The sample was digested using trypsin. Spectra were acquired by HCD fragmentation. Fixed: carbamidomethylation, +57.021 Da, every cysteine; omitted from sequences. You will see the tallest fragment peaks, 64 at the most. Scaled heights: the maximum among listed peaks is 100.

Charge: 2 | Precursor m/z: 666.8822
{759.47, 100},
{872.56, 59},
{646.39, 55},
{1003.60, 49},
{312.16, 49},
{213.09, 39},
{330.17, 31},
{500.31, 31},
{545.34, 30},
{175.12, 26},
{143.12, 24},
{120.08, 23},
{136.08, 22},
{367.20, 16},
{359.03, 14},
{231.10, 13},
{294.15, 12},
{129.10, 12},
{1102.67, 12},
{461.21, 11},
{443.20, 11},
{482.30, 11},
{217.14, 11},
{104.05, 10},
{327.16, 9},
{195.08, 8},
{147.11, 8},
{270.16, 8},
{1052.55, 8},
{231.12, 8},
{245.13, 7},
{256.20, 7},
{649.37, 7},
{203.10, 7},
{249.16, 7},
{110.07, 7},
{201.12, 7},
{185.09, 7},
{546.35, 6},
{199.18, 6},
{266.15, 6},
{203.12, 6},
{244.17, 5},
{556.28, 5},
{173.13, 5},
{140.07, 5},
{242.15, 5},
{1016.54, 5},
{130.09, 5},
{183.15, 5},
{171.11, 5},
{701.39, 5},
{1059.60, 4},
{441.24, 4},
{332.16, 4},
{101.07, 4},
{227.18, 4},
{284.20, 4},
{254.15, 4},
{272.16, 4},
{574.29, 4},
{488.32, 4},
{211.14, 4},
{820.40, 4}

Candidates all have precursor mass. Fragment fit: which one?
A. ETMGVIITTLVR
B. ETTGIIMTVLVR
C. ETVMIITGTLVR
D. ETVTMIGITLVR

Candidate C.

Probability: 99%
What each peak is: 104.05 is immonium M, 173.13 is int. TV-CO, 175.12 is y1, 199.18 is int. II-CO, 201.12 is int. TV, 203.10 is a2, 203.12 is int. VM-CO, 213.09 is b2-H2O, 217.14 is int. MI-CO, 227.18 is int. II, 231.10 is b2, 231.12 is int. VM, 245.13 is int. MI, 254.15 is int. ITG-H2O, 272.16 is int. ITG, 312.16 is b3-H2O, 330.17 is b3, 332.16 is int. TVM, 443.20 is b4-H2O, 461.21 is b4, 488.32 is y4, 545.34 is y5, 556.28 is b5-H2O, 574.29 is b5, 646.39 is y6, 759.47 is y7, 872.56 is y8, 1003.60 is y9, 1102.67 is y10